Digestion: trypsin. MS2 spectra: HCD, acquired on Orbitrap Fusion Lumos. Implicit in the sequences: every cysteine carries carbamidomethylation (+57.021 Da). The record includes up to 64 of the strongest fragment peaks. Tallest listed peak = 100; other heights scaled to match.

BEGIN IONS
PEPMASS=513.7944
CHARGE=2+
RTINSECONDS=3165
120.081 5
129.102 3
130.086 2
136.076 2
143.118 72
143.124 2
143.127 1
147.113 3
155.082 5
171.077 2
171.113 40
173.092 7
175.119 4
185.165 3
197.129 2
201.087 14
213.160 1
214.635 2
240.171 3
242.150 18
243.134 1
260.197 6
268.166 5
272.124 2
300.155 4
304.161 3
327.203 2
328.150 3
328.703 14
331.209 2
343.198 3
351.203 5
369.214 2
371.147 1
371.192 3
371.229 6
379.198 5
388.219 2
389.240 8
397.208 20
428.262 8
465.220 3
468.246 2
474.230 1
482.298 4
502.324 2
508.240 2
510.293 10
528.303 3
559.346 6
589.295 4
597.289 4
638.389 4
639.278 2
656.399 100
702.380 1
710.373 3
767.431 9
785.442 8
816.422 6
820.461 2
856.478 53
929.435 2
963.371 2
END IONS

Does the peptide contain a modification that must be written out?
Modified: yes (deamidation on Q4 and deamidation on Q8).

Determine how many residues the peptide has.
Length: 10 residues.

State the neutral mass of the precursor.
Taking the proton mass 1.00728 off the m/z and then multiplying by 2 gives 1025.574 Da.

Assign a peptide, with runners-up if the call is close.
{"AVAQ[Deamidated]PGLQ[Deamidated]LK": "confident, 99%"}

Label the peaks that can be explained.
[(147.113, "y1"), (260.197, "y2"), (389.240, "y3"), (502.324, "y4"), (559.346, "y5"), (656.399, "y6"), (328.703, "y6^2"), (785.442, "y7"), (856.478, "y8"), (171.113, "b2"), (242.150, "b3"), (371.192, "b4"), (468.246, "b5"), (129.102, "y1-H2O"), (130.086, "y1-NH3"), (371.229, "y3-H2O"), (508.240, "b6-NH3"), (143.118, "a2"), (343.198, "a4"), (155.082, "internal PG"), (173.092, "internal AQ[Deamidated]-CO"), (201.087, "internal AQ[Deamidated]"), (243.134, "internal LQ[Deamidated]"), (268.166, "internal PGL"), (300.155, "internal VAQ[Deamidated]"), (397.208, "internal VAQ[Deamidated]P"), (510.293, "internal PGLQ[Deamidated]L")]

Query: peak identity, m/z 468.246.
The ion observed at m/z 468.246 is b5. It represents the first 5 residues (AVAQP), charge 1+.